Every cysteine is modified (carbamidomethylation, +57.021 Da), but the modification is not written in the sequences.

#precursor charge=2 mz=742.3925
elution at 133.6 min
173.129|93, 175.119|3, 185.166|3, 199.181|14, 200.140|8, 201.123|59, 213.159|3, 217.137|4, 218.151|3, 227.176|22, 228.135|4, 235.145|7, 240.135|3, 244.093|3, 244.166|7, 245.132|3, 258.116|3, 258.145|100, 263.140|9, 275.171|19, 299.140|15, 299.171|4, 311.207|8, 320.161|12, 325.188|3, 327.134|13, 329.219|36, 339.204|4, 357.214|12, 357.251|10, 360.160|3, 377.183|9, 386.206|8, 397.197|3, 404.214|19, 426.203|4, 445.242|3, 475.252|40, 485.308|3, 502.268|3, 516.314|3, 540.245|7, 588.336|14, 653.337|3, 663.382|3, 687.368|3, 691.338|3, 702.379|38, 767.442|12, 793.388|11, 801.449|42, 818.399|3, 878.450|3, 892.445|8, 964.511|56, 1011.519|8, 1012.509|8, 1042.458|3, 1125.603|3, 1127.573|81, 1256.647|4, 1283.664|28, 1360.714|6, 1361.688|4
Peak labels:
258.145 → b3
173.129 → a2
1127.573 → y10
201.123 → b2
964.511 → y9
801.449 → y8
475.252 → y5
702.379 → y7
329.219 → a4
1283.664 → y12
275.171 → y3
404.214 → y4
299.140 → int(YY-CO)
588.336 → y6
327.134 → int(YY)
357.214 → b4
320.161 → int(GVY)
377.183 → int(YVN)
263.140 → int(VY)
200.140 → y2-H2O
386.206 → y4-H2O
540.245 → int(YYVN)
235.145 → int(VY-CO)
339.204 → b4-H2O
299.171 → int(NIA)
426.203 → int(VYY)
228.135 → int(NI)
218.151 → y2
240.135 → b3-H2O
878.450 → b8-H2O
502.268 → b5-H2O
Assignment: SLGVYYVNIAEGAK (very high)
Molecular formula: C68H106N16O21
Precursor mass error: -0.9 ppm
Protein: Outer membrane protein assembly factor BamC (PA1011, Q9I4W2)
Neutral mass: 1482.770 Da
Order not shown by the fragments: S1-L2, A13-K14

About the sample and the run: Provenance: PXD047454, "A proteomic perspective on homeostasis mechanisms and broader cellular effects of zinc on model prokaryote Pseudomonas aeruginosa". The sample material stems from Pseudomonas aeruginosa PAO1. Recorded for this sample: material: cells; medium: M9 minimal medium; time: 16 h (mid-log phase). Proteins were subjected to digestion with trypsin. The instrument was Q Exactive.